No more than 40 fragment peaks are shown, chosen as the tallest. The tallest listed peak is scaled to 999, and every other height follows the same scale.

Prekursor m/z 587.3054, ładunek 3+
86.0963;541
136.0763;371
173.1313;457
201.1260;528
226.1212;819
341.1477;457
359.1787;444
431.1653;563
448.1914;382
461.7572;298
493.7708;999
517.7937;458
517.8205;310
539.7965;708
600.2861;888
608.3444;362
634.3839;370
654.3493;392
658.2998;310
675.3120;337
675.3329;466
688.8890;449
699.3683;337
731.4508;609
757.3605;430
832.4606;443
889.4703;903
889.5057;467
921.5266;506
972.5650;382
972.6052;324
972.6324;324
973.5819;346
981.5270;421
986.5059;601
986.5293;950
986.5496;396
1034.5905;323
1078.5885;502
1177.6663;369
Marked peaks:
- y8, 832.4606
- y9, 889.4703
- y10, 986.5059
- y10++, 493.7708
- b4, 448.1914
- b6, 675.3120
- y4-NH3++, 201.1260
- b4-NH3, 431.1653
- b6-NH3, 658.2998
- b7-NH3, 757.3605
- internal PGGE, 341.1477
- immonium L/I, 86.0963
Interpretation: QGFDLNVPGGEIDASLK (strong, 90%)
Modified residues: none | Formula: C77H122N20O27 | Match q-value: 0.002 | From protein: Neuroblast differentiation-associated protein AHNAK (AHNAK, Q09666) | Precursor neutral mass: 1758.894 Da

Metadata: This one is from Homo sapiens. The proteins had been digested by trypsin. Run on TripleTOF 5600.